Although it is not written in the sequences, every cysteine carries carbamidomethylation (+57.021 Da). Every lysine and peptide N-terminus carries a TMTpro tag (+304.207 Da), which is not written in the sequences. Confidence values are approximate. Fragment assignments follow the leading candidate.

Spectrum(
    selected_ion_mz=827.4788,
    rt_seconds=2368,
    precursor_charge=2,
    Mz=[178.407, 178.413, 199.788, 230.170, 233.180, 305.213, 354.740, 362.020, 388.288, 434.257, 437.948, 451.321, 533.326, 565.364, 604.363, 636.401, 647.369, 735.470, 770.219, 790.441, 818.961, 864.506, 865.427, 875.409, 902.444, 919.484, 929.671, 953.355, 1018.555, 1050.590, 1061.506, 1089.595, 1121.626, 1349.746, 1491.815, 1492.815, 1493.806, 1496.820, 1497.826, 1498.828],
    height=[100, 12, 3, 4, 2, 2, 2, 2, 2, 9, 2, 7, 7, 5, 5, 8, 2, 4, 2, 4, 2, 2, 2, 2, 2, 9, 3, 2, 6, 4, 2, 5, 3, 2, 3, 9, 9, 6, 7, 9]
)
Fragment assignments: y(1) (451.321), y(2) (565.364), y(3) (636.401), y(4) (735.470), y(5) (864.506), y(6) (1050.590), y(7) (1121.626), b(1) (434.257), b(2) (533.326), b(3) (604.363), b(4) (790.441), b(5) (919.484), b(6) (1018.555), b(7) (1089.595), prec-17(2+) (818.961), tag ion (305.213)
Peptide: EVAWEVANK 99%
Calculated monoisotopic mass: 1652.9383 Da; Error: +2.9 ppm; Explained intensity: 31%; Backbone bonds with an ion: 8 of 8; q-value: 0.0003; Protein: Glycogen [starch] synthase, muscle (GYS1, P13807); Measured neutral mass: 1652.943 Da; Cleavage: one end was not made by the enzyme; Residues the ladder does not order: none

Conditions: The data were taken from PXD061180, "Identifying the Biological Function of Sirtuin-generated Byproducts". Organism(s): Homo sapiens. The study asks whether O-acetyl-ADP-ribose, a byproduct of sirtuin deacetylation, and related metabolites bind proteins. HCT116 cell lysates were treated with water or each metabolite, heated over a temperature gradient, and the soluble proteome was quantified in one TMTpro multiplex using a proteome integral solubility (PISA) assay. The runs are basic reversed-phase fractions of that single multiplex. The sample: strain: HCT116; material: cell lysate; extract: soluble fraction after 48-58 °C heat gradient; multiplexed treatments: water control, O-acetyl-ADP-ribose, ADP-ribose, nicotinamide, NAD, AMP (1 mM each). Protease for the digest: trypsin. Acquisition details: instrument Orbitrap Fusion Lumos, fragmentation HCD.